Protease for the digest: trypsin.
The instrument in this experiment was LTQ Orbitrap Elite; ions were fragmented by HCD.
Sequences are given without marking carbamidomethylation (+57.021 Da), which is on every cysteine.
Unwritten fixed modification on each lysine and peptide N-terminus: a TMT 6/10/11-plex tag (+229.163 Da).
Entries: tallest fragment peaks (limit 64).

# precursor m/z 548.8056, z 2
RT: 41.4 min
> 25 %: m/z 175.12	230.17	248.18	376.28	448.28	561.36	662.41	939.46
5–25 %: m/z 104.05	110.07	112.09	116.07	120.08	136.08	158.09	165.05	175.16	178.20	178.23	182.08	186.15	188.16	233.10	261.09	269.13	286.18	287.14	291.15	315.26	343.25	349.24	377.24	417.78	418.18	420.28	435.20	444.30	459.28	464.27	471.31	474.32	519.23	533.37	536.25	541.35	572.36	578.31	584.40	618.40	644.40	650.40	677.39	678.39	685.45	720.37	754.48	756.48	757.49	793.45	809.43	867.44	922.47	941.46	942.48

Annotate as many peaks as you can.
y1 +R = 175.12 | y3 +ME = 435.20 | y4 +T = 536.25 | y6 +AI = 720.37 | b1 +F = 377.24 | b2 +A = 448.28 | b3 +I = 561.36 | b4 +T = 662.41 | b5 +M = 793.45 | y1-NH3 = 158.09 | y2-NH3 = 287.14 | y3-NH3 = 418.18 | y4-NH3 = 519.23 | b4-H2O = 644.40 | a1 = 349.24 | a2 = 420.28 | a3 = 533.37 | int AIT = 286.18 | Imm-M = 104.05 | Imm-R-NH3 = 112.09 | Imm-F = 120.08 | cleaved tag = 230.17

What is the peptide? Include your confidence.
FAITMER, 98%

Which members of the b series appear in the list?
b1, b2, b3, b4 and b5.

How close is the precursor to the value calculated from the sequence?
From the calculated m/z, 548.8048, an error of +1.5 ppm follows.